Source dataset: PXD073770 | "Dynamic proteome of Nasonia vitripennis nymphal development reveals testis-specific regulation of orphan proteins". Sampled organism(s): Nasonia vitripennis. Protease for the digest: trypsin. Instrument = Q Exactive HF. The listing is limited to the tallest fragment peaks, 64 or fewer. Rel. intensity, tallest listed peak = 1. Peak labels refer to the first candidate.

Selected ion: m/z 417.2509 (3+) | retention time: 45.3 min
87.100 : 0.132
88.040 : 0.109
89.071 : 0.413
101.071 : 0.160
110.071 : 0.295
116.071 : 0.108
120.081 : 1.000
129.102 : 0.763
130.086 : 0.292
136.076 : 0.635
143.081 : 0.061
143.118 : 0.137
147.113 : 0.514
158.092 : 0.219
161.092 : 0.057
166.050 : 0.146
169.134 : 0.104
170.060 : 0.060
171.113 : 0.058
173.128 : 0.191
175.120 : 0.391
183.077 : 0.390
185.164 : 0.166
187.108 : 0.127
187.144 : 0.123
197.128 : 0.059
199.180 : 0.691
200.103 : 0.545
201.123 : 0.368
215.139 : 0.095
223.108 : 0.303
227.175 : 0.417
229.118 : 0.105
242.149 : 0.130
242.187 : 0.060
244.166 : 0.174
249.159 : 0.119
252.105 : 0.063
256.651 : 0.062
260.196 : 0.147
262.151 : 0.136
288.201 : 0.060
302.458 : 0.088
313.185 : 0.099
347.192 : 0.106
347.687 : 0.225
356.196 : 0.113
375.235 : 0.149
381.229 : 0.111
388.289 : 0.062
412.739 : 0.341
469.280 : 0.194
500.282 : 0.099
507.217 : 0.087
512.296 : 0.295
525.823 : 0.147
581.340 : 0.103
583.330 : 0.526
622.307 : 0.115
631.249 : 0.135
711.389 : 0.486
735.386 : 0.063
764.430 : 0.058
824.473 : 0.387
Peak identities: {"y1": 175.120, "y2": 262.151, "y3": 375.235, "y4": 512.296, "y4^2+": 256.651, "y5": 583.330, "y6": 711.389, "y6^2+": 356.196, "y7": 824.473, "y7^2+": 412.739, "y8^2+": 469.280, "y9^2+": 525.823, "b2": 200.103, "b3": 313.185, "y1-NH3": 158.092, "y6-H2O^2+": 347.192, "y6-NH3^2+": 347.687, "y10-NH3^2+": 581.340, "b2-NH3": 183.077, "imm. Q": 101.071, "imm. H": 110.071}
Potential peptides:
* AQLLLQAHLSR (confident)
Modifications: none
Molecular formula: C55H96N18O15
Monoisotopic mass: 1248.7303 Da
Matched intensity: 38%
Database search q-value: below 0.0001
Taxon: Nasonia vitripennis
Neutral mass: 1248.731 Da
Order not shown by the fragments: A1-Q2